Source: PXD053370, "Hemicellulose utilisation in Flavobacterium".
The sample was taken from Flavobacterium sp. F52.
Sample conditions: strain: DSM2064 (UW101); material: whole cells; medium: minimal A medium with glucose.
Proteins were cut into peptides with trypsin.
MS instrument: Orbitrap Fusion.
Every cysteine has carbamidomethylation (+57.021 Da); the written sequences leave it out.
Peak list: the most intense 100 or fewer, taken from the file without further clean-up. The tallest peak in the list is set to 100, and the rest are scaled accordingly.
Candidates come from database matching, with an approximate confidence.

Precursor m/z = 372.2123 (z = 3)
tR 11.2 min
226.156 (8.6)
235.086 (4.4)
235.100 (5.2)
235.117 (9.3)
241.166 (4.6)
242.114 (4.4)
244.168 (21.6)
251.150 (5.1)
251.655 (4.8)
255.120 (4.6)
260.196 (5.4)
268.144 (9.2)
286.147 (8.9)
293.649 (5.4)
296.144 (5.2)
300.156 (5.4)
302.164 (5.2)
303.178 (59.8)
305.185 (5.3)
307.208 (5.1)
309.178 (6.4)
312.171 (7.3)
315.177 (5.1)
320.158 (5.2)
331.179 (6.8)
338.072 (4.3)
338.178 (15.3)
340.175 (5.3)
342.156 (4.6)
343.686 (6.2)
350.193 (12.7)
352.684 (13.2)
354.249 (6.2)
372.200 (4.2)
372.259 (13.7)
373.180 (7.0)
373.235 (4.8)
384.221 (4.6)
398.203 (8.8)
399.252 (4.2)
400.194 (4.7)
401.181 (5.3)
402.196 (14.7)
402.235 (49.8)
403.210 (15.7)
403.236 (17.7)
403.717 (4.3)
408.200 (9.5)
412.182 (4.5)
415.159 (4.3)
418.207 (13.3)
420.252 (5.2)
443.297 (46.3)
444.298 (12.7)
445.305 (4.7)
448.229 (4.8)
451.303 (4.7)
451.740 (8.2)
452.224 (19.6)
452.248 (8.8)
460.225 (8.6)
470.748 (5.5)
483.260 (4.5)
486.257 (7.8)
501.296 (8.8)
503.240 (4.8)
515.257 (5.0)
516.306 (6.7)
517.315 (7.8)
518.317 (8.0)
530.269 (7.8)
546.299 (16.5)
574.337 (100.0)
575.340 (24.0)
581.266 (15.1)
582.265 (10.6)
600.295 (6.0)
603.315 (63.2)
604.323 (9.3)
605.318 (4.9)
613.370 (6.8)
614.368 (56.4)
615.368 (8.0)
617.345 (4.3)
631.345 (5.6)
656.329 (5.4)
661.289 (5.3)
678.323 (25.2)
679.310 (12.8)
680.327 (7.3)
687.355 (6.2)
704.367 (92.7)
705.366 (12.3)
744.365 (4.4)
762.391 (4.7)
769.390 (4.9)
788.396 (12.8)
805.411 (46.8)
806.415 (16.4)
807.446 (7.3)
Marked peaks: 303.18: y2 +QR, 418.21: y3 +D, 546.30: y4 +K, 603.32: y5 +G, 302.16: y5(2+), 704.37: y6 +T, 352.68: y6(2+), 805.41: y7 +T, 403.21: y7(2+), 451.74: y8(2+) +P, 286.15: y2-NH3, 400.19: y3-H2O, 401.18: y3-NH3, 293.65: y5-NH3(2+), 687.36: y6-NH3, 343.69: y6-H2O(2+), 788.40: y7-NH3, 300.16: PTT internal, 402.20: TGKD internal, 600.30: PTTGKD internal, 604.32: y5 13C, 705.37: y6 13C, 806.42: y7 13C
ID: LVPTTGKDQR
Certainty: 0.99
Mods: none; Chemical formula: C47H83N15O16; Theoretical neutral mass: 1113.6142 Da; Precursor mass error: +0.8 ppm; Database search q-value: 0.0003; Neutral mass: 1113.615 Da; Order taken from the database: L1-V2, Q9-R10